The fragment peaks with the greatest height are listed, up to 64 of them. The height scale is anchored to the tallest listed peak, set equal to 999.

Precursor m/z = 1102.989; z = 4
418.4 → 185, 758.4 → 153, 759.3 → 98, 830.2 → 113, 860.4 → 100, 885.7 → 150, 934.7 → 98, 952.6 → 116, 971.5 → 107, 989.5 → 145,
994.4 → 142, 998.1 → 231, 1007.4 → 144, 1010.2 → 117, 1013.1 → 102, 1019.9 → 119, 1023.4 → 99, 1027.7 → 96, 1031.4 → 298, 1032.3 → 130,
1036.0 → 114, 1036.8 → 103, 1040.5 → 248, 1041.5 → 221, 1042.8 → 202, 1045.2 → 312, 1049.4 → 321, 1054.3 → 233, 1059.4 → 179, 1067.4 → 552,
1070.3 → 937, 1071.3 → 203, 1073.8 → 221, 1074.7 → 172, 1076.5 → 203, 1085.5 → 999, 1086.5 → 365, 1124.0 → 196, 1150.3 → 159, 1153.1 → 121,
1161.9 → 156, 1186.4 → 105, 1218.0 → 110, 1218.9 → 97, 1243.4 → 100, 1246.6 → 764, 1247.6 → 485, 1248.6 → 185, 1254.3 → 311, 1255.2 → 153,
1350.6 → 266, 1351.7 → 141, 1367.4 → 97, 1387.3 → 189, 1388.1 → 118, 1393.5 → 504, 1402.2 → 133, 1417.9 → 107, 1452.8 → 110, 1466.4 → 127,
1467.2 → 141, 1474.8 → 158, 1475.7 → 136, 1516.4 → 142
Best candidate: [TMTpro]-LGLGIDEDEPMTTDDAQSAGDAPSLVEDTEDASHMEEVD
Est. probability: 90%
Matched intensity: 25%
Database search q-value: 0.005
Taxon: Drosophila melanogaster
Neutral mass: 4407.927 Da
Peak labels:
* 418.4 = b1
* 758.4 = b5
* 1045.2 = y19++
* 1073.8 = y20++
* 1246.6 = b9
* 1247.6 = b9 iso1
* 1254.3 = b22++
* 1367.4 = y26++
* 1393.5 = b25-H2O++
* 1417.9 = y27++
* 1474.8 = b11
* 1475.7 = b11 iso1

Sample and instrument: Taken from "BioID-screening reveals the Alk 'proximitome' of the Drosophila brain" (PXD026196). Sampled organism(s): Drosophila melanogaster. Conditions of this sample: material: larval brain; extract: streptavidin pull-down of biotinylated proteins. Protease used: trypsin. Data were collected with CID fragmentation on Orbitrap Fusion Lumos. Fragments were measured at unit resolution, so match them within 0.5 m/z.